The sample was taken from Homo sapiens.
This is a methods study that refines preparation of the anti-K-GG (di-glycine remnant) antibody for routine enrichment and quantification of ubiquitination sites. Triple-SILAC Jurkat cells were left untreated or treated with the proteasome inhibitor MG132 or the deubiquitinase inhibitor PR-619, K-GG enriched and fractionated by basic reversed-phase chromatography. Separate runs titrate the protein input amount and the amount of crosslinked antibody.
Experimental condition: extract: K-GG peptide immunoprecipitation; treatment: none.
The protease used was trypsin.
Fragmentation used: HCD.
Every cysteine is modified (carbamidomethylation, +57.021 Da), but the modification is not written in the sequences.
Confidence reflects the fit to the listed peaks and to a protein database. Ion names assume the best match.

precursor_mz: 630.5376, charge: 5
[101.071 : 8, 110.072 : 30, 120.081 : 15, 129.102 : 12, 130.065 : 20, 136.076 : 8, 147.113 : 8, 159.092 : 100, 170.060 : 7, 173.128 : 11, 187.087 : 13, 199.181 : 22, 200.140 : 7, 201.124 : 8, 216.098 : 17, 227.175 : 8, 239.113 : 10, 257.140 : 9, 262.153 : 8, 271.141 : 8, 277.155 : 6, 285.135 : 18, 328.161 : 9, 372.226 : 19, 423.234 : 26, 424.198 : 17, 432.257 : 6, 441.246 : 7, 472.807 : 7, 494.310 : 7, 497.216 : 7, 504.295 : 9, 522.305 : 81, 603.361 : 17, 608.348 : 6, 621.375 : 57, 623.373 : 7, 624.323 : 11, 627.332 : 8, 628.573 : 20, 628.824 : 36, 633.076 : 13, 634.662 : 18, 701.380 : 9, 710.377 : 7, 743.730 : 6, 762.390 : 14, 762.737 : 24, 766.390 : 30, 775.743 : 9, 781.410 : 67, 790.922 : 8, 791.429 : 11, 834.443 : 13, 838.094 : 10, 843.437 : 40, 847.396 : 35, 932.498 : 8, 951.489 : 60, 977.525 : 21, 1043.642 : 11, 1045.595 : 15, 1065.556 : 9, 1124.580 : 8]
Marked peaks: 101.071 = immonium Q | 110.072 = immonium H | 129.102 = y_1-H2O | 136.076 = immonium Y | 147.113 = y_1 | 159.092 = immonium W | 239.113 = b_2 | 271.141 = int GVN | 328.161 = int GGVN | 372.226 = y_3 | 423.234 = b_4 | 494.310 = a_5 | 504.295 = b_5-H2O | 522.305 = b_5 | 603.361 = b_6-H2O | 621.375 = b_6 | 634.662 = y_17^3 | 710.377 = y_19^3 | 762.390 = y_21^3 | 781.410 = y_7 | 790.922 = y_14^2 | 791.429 = y_14^2 iso1 | 834.443 = y_15^2 | 843.437 = y_23^3 | 951.489 = y_9 | 1065.556 = y_10
Top hit: HTIAVVWGGVNIPHSPYRVNIGQGSHPQK
Match confidence: 0.99
Monoisotopic mass: 3147.6479 Da
Explained intensity: 57%
Cleavages seen: 14 of 28
Source protein: Filamin-B (FLNB, O75369)
Location: 716-744
Organism: Homo sapiens
Neutral mass: 3147.652 Da
Order not shown by the fragments: H1-T2, I3-A4, W7-G8, G9-V10, N11-I12, P13-H14, P16-V19, I21-G22, Q23-H26, P27-Q28